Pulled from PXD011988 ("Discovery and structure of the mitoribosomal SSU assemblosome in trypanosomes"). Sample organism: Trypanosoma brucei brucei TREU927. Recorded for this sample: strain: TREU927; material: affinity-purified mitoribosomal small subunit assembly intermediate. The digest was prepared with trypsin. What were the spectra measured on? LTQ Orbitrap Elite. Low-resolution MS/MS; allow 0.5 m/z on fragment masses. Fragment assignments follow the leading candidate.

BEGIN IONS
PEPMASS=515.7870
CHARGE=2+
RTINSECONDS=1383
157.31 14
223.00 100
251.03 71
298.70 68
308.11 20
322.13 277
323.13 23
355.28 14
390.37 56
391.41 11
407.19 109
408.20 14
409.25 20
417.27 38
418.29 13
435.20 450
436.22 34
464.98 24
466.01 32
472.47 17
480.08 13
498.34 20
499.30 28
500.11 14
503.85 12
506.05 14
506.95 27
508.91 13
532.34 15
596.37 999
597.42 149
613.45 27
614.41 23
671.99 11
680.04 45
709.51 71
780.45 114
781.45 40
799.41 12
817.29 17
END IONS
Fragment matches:
499.30 → y5
596.37 → y6 +P
298.70 → y6++
709.51 → y7 +L
780.45 → y8 +A
251.03 → b2 +SY
322.13 → b3 +A
435.20 → b4 +L
799.41 → b8
417.27 → b4-H2O
223.00 → a2
407.19 → a4
506.95 → parent-H2O++
418.29 → b4-H2O 13C
436.22 → b4 13C
597.42 → y6 13C
Rank 1: SYALPPAVGR
Reliability: confident
Theoretical neutral mass: 1029.5607 Da | Precursor error: -1.2 ppm | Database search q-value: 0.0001 | Source protein: Uncharacterized protein (Tb07.21H15.390, Q57XS1) | Species: Trypanosoma brucei